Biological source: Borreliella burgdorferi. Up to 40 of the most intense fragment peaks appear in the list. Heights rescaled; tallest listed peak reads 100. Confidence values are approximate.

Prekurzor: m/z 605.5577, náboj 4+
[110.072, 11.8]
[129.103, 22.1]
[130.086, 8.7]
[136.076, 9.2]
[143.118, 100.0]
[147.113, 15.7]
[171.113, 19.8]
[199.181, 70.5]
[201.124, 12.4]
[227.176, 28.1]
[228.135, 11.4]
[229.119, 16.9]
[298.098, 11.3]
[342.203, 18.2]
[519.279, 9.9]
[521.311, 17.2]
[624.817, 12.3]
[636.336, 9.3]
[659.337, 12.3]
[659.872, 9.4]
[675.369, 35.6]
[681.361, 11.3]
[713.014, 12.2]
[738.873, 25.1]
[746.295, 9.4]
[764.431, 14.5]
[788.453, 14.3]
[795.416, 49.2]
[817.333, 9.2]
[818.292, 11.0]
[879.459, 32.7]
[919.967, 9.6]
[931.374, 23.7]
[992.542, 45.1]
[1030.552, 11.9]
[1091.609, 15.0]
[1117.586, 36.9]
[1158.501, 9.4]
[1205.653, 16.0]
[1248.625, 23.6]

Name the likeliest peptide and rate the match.
GLIC(+57.02)HGYDANLNVLDKDFNLK, probability 0.99

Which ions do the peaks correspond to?
mz,ion
143.118,a2
199.181,int(LI-CO)
992.542,y8
879.459,y7
227.176,int(LI)
129.103,y1-H2O
171.113,b2
521.311,y4
229.119,int(LD)
1205.653,y10
147.113,y1
1091.609,y9
764.431,y6
201.124,int(LD-CO)
659.337,y17^3
110.072,immonium H
228.135,int(NL)
298.098,int(C(+57.02)H)
919.967,y16^2
659.872,y11^2
636.336,y5
136.076,immonium Y
130.086,y1-NH3